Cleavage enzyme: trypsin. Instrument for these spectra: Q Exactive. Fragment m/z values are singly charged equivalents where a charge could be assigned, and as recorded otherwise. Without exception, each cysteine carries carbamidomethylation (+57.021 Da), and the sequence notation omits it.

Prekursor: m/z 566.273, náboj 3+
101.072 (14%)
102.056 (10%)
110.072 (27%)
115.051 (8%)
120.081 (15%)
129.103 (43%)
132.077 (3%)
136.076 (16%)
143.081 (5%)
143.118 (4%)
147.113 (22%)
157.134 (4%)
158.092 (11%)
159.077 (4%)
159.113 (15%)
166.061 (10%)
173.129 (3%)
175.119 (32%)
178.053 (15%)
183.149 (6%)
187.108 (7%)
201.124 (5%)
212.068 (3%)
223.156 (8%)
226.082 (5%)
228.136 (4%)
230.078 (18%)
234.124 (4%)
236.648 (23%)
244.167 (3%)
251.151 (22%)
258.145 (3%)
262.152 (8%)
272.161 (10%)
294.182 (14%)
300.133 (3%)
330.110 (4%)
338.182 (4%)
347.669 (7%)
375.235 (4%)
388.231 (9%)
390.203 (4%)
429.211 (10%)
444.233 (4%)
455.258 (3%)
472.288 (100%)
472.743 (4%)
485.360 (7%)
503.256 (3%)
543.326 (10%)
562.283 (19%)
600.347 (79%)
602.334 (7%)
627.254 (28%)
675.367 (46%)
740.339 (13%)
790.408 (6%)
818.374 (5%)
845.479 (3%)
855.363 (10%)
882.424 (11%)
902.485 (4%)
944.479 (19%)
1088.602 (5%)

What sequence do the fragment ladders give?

Precursor (3+) at m/z 566.273: neutral mass 1695.797 Da.

y-ion series, C-terminus onward, starting at 19.018 (water plus a proton):
y1 175.119: +156.101 = R
y2 262.152: +87.033 = S
y3 375.235: +113.083 = L/I
y4 472.288: +97.053 = P
y5 543.326: +71.038 = A
y6 600.347: +57.021 = G
Last y -> MH+ (whole peptide): 1096.46 = residues not identified by this step

b-ion ladder, read starting at the N-terminus, from a single proton (1.007):
b2 251.151: +250.144 = a gap that could be H + L/I
b3 338.182: +87.031 = S
b5 627.254: +289.072 = a gap that could be C(+57.02) + E
b6 740.339: +113.085 = L/I
b7 855.363: +115.024 = D

Joining the ladders at b 855.363 and y 600.347: 242.10 = a gap that could be N + Q

Reading, N- to C-terminus: [250.144 Da]S[289.072 Da]LD[242.10 Da]GAPLSR (unresolved stretches are given as masses). Each L may be isoleucine.

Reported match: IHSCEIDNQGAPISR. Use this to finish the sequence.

Gap 250.144 -> IH (250.143)
Gap 289.072 -> C[+57.0215]E (289.073)
Gap 242.10 -> NQ (242.102)
The whole peptide comes to 1695.800 Da, against 1695.797 measured.

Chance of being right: 0.99
Identified fragments:
y1	175.119
y2	262.152
y3	375.235
y4	472.288
y4++	236.648
y5	543.326
y6	600.347
b2	251.151
b3	338.182
b5	627.254
b6	740.339
b7	855.363
y1-NH3	158.092
y4-NH3	455.258
y4-NH3++	228.136
a2	223.156
internal-IS-CO	173.129
internal-IS	201.124
internal-DN	230.078
Imm-Q	101.072
Imm-E	102.056
Imm-H	110.072